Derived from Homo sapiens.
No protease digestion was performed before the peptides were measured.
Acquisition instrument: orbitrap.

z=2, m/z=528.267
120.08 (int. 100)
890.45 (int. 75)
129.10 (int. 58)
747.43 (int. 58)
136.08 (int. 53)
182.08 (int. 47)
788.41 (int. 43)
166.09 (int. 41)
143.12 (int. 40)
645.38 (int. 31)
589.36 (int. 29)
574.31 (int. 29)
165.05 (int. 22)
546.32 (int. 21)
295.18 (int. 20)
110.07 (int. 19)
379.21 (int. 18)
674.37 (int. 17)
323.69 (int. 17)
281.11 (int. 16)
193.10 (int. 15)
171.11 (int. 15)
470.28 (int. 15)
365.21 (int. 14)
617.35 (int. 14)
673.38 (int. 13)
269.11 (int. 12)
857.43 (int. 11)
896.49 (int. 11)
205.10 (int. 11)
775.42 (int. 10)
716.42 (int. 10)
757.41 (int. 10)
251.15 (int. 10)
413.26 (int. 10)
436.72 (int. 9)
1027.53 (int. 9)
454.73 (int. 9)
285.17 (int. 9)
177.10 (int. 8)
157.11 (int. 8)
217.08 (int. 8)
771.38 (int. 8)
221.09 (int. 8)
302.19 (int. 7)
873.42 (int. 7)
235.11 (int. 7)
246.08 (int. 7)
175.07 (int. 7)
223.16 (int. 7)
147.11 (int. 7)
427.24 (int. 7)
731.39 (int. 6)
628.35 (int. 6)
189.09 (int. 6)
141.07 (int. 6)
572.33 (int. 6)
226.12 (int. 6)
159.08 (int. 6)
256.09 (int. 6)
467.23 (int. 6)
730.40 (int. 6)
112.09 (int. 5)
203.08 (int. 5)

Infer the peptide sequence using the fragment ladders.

With m/z 528.267 and charge 2+, the precursor has a neutral mass of 1054.519 Da.

b fragments, read from the N-terminus, starting with one proton (1.007):
b2 285.17: +284.16 = a gap (could be Q + R, in either order)
b3 413.26: +128.09 = K
b4 470.28: +57.02 = G
b5 617.35: +147.07 = F
b6 674.37: +57.02 = G
b7 775.42: +101.05 = T
b8 890.45: +115.03 = D
Delta mass, final b ion to full peptide (MH+ minus water): 147.07 = F

Together the steps give [284.16]KGFGTDF, with each open stretch written as its mass.

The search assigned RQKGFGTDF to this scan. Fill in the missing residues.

RQ weighs 284.160, for the gap of 284.16.
Calculated mass 1054.520 Da; observed 1054.519 Da.

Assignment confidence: 99%
Fragment annotation:
112.09: imm(R-NH3)
120.08: imm(F)
166.09: y1+
281.11: y2+
285.17: b2+
379.21: b7-H2O++
413.26: b3+
436.72: b8-H2O++
470.28: b4+
589.36: a5+
617.35: b5+
674.37: b6+
747.43: a7+
757.41: b7-H2O+
775.42: b7+
873.42: b8-NH3+
890.45: b8+
Probably co-isolated: RQAAFVDSY [z=2] - y1+ 182.08, y2+ 269.11, b4+ 427.24, b5+ 574.31, b6+ 673.38, b7+ 788.41